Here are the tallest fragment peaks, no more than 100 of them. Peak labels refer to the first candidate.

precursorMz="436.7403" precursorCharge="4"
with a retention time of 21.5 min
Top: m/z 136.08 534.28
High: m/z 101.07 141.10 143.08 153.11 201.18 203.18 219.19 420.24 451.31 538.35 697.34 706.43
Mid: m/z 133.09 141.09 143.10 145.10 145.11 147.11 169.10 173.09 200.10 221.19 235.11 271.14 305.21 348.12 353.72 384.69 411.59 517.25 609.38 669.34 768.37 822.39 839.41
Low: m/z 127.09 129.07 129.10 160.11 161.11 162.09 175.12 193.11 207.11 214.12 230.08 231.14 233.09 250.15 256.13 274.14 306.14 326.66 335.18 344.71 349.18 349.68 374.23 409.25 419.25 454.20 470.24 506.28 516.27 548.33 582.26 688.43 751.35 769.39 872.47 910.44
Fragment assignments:
451.31  y1 +K[iTRAQ8plex]
538.35  y2 +S
609.38  y3 +A
706.43  y4 +P
353.72  y4 2+
420.24  b1 +[iTRAQ8plex]-N[Deamidated]
534.28  b2 +N
697.34  b3 +Y
768.37  b4 +A
839.41  b5 +A
910.44  b6 +A
688.43  y4-H2O
344.71  y4-H2O 2+
516.27  b2-H2O
517.25  b2-NH3
751.35  b4-NH3
822.39  b5-NH3
506.28  a2
669.34  a3
872.47  precursor 2+
141.10  internal PA-CO
143.08  internal AA
169.10  internal PA
200.10  internal AQ
207.11  internal YA-CO
214.12  internal AAA
235.11  internal YA
256.13  internal PAS
271.14  internal AAQ
306.14  internal YAA
101.07  immonium Q
136.08  immonium Y
305.21  cleaved tag
Rank 1: [iTRAQ8plex]-N[Deamidated]NYAAAQPASK[iTRAQ8plex], probability 70%; [iTRAQ8plex]-NN[Deamidated]YAAAQPASK[iTRAQ8plex], probability 25%
Precursor neutral mass: 1742.932 Da

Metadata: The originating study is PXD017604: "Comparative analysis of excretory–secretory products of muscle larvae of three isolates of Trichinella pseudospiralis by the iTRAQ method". The material is from Trichinella pseudospiralis. Recorded for this sample: material: excretory-secretory products of muscle larvae; time: muscle larva stage; isolates mixed: USA, Australia, Russia (2 channels each). Enzyme used for proteolysis: trypsin. The peptides were measured on Q Exactive.